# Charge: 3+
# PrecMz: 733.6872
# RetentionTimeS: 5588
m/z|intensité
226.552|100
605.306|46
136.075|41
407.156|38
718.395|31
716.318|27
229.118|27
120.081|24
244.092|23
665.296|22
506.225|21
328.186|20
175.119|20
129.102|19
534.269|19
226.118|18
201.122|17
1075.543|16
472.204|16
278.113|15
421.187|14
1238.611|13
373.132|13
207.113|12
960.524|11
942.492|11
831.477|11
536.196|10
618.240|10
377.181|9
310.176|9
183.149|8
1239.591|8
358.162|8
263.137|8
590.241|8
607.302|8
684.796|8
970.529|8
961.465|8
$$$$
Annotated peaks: 175.119 is y1, 421.187 is y3, 534.269 is y4, 605.306 is y5, 718.395 is y6, 831.477 is y7, 960.524 is y8, 1075.543 is y9, 1238.611 is y10, 665.296 is b5, 961.465 is b8, 684.796 is b11²⁺, 942.492 is y8-H2O, 377.181 is a3, 358.162 is int DEL, 136.075 is imm. Y
Sequence: M[Oxidation]KEM[Oxidation]IPQAYDELIAIMDR 0.99
Molecular formula: C94H155N23O31S3; Explained intensity: 38%; Cleavages seen: 10 of 17; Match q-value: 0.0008; Residues whose order the peaks leave open: M1-I5, P6-A8, M16-D17

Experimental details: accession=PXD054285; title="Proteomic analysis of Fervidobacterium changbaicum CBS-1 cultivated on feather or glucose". Taxon: Fervidobacterium changbaicum. Experimental condition: strain: CBS-1; genome: CP026721. The digesting enzyme was trypsin. Data acquired on Orbitrap Exploris 480.